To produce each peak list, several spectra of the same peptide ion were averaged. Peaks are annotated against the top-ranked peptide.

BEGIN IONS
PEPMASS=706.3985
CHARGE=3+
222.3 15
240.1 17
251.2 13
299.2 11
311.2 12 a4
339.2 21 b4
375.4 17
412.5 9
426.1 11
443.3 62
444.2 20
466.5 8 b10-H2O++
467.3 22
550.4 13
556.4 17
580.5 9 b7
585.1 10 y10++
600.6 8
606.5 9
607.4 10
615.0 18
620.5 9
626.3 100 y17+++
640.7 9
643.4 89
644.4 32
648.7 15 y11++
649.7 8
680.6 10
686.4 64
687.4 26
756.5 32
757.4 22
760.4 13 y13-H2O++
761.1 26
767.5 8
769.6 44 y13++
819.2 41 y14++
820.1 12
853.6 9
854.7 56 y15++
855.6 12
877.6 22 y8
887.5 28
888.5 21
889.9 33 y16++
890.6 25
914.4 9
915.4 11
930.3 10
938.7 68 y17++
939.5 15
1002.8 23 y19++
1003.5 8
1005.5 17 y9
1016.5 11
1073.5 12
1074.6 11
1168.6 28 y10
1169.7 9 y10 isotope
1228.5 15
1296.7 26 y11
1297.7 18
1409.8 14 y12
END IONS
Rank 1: IGAPAAVQIQYQGKPVDL(+6.02)SR
Confidence in the match: high, 99%
PTMs: a heavy SILAC label on L18
Share of listed intensity explained: 41%
Bonds covered: 11 of 19
Source protein: Cytoskeleton protein RodZ (rodZ, P27434)
Order not fixed by the main ion series: G2-A3, G13-R20

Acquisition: Species of origin: Escherichia coli. The fragments were produced by HCD. MS2 resolution: low (0.5 m/z tolerance).